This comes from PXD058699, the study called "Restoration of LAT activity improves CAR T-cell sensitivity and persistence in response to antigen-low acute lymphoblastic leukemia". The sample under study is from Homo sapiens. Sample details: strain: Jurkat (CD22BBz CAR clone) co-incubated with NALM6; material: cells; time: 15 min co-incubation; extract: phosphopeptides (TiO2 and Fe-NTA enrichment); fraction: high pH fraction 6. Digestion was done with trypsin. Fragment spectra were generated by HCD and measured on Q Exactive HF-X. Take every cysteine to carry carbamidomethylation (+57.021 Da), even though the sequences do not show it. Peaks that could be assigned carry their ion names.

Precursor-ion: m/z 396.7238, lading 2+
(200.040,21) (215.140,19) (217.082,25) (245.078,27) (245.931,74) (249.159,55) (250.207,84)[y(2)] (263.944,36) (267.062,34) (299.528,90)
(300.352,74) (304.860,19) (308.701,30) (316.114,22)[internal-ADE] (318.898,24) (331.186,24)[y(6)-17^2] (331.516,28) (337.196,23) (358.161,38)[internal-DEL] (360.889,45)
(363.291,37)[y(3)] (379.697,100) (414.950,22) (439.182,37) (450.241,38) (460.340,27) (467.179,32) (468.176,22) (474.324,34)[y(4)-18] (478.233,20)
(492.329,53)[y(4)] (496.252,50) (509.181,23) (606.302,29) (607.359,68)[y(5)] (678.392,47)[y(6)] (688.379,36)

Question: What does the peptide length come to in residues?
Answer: Residue count: 7.

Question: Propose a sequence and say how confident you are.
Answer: NADELVK[Label:2H(4)]
Estimated confidence: 0.99
Could also be: none found

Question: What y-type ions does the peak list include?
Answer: y2, y3, y4, y5 and y6.